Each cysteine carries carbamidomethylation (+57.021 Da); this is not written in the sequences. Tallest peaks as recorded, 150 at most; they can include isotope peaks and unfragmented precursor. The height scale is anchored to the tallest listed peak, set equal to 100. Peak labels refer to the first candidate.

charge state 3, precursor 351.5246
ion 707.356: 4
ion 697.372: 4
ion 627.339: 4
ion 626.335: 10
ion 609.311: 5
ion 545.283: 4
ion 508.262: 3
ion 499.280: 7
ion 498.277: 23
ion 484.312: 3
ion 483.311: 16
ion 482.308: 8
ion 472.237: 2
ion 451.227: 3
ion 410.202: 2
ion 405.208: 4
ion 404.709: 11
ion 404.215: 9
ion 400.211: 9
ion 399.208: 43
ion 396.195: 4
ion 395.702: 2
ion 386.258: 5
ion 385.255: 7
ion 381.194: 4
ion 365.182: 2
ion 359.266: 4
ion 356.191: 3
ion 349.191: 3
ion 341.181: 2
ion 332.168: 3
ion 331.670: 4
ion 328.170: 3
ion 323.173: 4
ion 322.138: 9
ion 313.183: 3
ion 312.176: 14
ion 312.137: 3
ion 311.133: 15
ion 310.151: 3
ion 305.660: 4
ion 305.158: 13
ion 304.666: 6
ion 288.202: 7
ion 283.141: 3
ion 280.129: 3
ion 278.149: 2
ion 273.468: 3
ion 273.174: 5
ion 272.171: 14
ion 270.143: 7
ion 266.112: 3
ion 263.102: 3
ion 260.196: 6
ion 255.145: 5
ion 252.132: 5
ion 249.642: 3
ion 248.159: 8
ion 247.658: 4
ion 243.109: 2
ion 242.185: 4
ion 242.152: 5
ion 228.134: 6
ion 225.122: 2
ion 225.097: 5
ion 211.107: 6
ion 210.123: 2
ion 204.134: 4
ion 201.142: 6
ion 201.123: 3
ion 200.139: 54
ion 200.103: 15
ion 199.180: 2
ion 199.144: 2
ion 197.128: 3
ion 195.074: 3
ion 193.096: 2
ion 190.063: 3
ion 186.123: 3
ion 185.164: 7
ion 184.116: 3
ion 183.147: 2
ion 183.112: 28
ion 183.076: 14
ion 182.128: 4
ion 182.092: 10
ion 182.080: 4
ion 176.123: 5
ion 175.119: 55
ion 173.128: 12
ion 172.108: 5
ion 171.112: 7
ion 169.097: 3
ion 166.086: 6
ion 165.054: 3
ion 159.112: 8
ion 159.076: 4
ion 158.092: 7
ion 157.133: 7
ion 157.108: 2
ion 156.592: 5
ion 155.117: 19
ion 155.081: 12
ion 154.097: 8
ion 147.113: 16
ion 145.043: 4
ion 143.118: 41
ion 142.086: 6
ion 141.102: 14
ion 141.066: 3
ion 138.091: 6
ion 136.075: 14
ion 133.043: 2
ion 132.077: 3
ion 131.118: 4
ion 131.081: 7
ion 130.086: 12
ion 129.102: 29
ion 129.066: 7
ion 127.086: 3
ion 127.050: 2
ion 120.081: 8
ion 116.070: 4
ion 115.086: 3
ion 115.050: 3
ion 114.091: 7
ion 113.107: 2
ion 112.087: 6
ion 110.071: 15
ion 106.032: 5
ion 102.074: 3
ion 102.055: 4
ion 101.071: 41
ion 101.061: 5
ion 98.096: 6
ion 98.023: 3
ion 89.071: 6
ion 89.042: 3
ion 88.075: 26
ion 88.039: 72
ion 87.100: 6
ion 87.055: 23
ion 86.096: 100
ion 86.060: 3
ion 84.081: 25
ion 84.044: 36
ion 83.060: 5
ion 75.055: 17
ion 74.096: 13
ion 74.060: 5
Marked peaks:
  84.04 Imm-Q-17
  86.10 Imm-L/I
  87.06 a1
  87.10 Imm-L/I iso1
  101.07 Imm-Q
  102.07 Imm-Q iso1
  110.07 Imm-H
  112.09 Imm-R-17
  156.59 y2^2
  157.11 y1-18
  158.09 y1-17
  175.12 y1
  176.12 y1 iso1
  200.14 a2
  201.14 a2 iso1
  210.12 b2-18
  211.11 b2-17
  228.13 b2
  249.64 y4^2
  304.67 y5-18^2
  305.16 y5-17^2
  305.66 y5-17^2 iso1
  312.18 y2
  313.18 internal-LQA
  349.19 y6^2
  356.19 b3
  381.19 y3-18
  399.21 y3
  400.21 y3 iso1
  404.22 y7-18^2
  404.71 y7-17^2
  405.21 y7-17^2 iso1
  410.20 b4-17
  498.28 y4
  499.28 y4 iso1
  609.31 y5-17
  626.34 y5
  627.34 y5 iso1
  697.37 y6
Proposed sequence: NLQAQVSHR
Posterior probability: 99%
Modified residues: none | Formula: C43H73N17O14 | Monoisotopic mass: 1051.5523 Da | Mass error: -0.3 ppm | Matched intensity: 41% | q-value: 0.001 | Stretches of unproven order: N1-L2

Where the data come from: Proteolysis: trypsin. The spectra were recorded with HCD fragmentation.